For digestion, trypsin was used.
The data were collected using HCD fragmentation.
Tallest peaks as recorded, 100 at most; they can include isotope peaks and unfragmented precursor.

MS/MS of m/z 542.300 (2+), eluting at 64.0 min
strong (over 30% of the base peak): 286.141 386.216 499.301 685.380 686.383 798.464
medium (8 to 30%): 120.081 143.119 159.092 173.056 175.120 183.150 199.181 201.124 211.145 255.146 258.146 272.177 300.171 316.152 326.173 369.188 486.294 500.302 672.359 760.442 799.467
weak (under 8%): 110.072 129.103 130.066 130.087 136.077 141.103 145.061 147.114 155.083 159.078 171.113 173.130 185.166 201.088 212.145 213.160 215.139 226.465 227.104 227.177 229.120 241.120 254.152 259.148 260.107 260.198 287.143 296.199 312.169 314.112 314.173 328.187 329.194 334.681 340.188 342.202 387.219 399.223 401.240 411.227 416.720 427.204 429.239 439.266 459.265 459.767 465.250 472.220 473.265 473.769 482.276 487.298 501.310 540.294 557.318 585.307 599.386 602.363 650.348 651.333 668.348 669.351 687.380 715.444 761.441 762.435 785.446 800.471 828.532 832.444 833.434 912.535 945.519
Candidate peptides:
- DGLLWLGGPR, confident
Molecular formula: C50H78N14O13
Theoretical neutral mass: 1082.5873 Da
Matched intensity: 65%
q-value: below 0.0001
Precursor neutral mass: 1082.585 Da
Order taken from the database: D1-G2, G8-P9
Peak annotations:
mz,ion
143.119,internal-GL-CO
145.061,a2
155.083,internal-GP
159.092,imm(W)
171.113,internal-GL
173.056,b2
175.120,y1
199.181,internal-LL-CO
227.177,internal-LL
255.146,y2-NH3
258.146,a3
259.148,a3 iso1
272.177,internal-LW-CO
286.141,b3
287.143,b3 iso1
300.171,internal-LW
312.169,y3-NH3
329.194,y3
334.681,y6-NH3 2+
369.188,y4-NH3
386.216,y4
387.219,y4 iso1
399.223,b4
482.276,y5-NH3
499.301,y5
500.302,y5 iso1
501.310,y5 iso2
585.307,b5
668.348,y6-NH3
669.351,y6-NH3 iso1
685.380,y6
686.383,y6 iso1
798.464,y7
799.467,y7 iso1
800.471,y7 iso2